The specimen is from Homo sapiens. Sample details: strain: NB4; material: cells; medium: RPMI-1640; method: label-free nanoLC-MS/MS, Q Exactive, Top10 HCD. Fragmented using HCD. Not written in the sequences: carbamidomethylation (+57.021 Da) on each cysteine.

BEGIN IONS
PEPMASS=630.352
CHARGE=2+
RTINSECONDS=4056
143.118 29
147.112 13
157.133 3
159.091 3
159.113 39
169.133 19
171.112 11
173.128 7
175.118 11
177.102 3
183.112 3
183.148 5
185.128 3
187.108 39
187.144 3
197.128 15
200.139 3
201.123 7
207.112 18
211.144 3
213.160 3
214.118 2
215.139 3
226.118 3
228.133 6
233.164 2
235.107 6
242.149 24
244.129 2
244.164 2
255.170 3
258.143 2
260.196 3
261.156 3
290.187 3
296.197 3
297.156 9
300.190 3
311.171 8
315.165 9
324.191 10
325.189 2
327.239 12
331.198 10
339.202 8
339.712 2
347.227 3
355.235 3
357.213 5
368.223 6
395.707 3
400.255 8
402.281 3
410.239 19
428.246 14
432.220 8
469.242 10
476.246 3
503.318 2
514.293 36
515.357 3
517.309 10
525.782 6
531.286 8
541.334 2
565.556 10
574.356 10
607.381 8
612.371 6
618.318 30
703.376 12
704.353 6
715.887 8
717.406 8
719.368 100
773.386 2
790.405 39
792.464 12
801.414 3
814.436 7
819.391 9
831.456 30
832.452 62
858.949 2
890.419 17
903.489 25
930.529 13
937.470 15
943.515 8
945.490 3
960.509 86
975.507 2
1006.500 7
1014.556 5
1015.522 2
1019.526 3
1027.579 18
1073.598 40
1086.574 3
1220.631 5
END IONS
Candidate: SVLGAITSVQQ(deam)R
Confidence: 50%
Other contenders: SVLGAITSVQ(deam)QR (50%)
Too few site-determining ions to place the modification firmly.
Protein: Eukaryotic peptide chain release factor subunit 1 (ETF1, P62495)
Location: 70-81
Protein's organism: Homo sapiens
Observed mass: 1258.689 Da
Fragment annotation (top candidate): 175.118 (y1); 432.220 (y3); 531.286 (y4); 618.318 (y5); 719.368 (y6); 832.452 (y7); 903.489 (y8); 960.509 (y9); 1073.598 (y10); 187.108 (b2); 300.190 (b3); 357.213 (b4); 428.246 (b5); 541.334 (b6); 814.436 (y7-H2O); 339.202 (b4-H2O); 410.239 (b5-H2O); 159.113 (a2); 400.255 (a5); 143.118 (int. LG-CO); 157.133 (int. AI-CO); 171.112 (int. LG); 185.128 (int. AI); 187.144 (int. IT-CO); 197.128 (int. IT-H2O); 200.139 (int. VQ-CO); 213.160 (int. VL); 215.139 (int. IT); 228.133 (int. VQ); 242.149 (int. LGA); 297.156 (int. SVQ-H2O); 315.165 (int. SVQ); 355.235 (int. LGAI)